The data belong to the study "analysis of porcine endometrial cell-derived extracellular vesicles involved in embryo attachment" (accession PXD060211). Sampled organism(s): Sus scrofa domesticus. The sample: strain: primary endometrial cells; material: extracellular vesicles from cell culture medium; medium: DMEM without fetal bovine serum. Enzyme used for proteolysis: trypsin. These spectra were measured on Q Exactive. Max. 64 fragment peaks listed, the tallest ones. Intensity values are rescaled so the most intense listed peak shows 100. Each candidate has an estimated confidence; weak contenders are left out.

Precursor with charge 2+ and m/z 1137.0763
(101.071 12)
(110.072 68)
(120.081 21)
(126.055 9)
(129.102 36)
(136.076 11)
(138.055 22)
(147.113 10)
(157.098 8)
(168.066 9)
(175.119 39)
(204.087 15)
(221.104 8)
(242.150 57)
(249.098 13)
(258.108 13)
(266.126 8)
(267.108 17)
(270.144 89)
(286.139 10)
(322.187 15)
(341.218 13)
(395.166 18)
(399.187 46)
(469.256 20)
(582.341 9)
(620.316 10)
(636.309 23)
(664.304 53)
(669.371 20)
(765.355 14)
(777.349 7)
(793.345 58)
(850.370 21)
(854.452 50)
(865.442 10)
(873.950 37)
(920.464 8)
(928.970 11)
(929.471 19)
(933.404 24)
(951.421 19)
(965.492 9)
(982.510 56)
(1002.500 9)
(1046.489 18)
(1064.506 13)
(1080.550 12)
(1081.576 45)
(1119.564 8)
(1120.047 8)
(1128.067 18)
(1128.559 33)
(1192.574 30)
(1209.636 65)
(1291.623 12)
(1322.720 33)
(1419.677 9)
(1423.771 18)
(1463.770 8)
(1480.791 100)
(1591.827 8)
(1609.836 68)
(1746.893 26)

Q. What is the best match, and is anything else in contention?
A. (ac)-AGVEQHEGTIQVQGQSLFFR 90%

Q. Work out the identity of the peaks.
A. immonium Q at 101.071, immonium H at 110.072, immonium F at 120.081, internal GV-CO at 129.102, internal GV at 157.098, y1 at 175.119, a3 at 242.150, internal HE-H2O at 249.098, internal EQ at 258.108, internal QH at 266.126, internal HE at 267.108, b3 at 270.144, internal GVE at 286.139, y2 at 322.187, internal IQV at 341.218, internal EQH at 395.166, b4 at 399.187, y3 at 469.256, y4 at 582.341, a6 at 636.309, b6 at 664.304, y5 at 669.371, a7 at 765.355, b7 at 793.345, b8 at 850.370, y7 at 854.452, y15-NH3++ at 865.442, y15++ at 873.950, y16-H2O++ at 928.970, y16-NH3++ at 929.471, b9-H2O at 933.404, b9 at 951.421, y8-NH3 at 965.492, y8 at 982.510, y17++ at 1002.500, b10-H2O at 1046.489, b10 at 1064.506, y19++ at 1080.550, y9 at 1081.576, p-H2O++ at 1128.067, p-NH3++ at 1128.559, y10 at 1209.636, b12 at 1291.623, y11 at 1322.720, b13 at 1419.677, y12 at 1423.771, y13-NH3 at 1463.770, y13 at 1480.791, y14-H2O at 1591.827, y14 at 1609.836, y15 at 1746.893

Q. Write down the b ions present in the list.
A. b3, b4, b6, b7, b8, b9, b10, b12 and b13.

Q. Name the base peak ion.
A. The ion observed at m/z 1480.791 is y13. It represents the last 13 residues (GTIQVQGQSLFFR), charge 1+.

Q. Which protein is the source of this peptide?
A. Putative protein-lysine deacylase ABHD14B (ABHD14B, A0A4X1SEA1), residues 2 to 21.

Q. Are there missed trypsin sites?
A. It has none.